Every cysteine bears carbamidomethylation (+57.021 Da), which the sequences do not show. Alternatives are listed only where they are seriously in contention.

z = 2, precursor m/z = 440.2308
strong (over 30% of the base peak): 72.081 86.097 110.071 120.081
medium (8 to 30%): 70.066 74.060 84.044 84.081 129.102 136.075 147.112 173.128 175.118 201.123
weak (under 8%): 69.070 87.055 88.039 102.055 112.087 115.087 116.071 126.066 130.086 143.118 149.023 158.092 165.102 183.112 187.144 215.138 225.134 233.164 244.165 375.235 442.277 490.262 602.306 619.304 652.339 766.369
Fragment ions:
immonium E-H2O: 84.044
immonium L/I: 86.097
immonium D: 88.039
immonium E: 102.055
immonium R-NH3: 112.087
immonium F: 120.081
y1-NH3: 158.092
y1: 175.118
a2: 233.164
y4: 490.262
y5: 619.304
y6: 766.369
Peptide: LFELDSR
Reliability: likely

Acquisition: Origin (species): Schistosoma mansoni. Experimental condition: material: male head; time: adult, 45 days after mouse infection; sex: male. Digested with trypsin.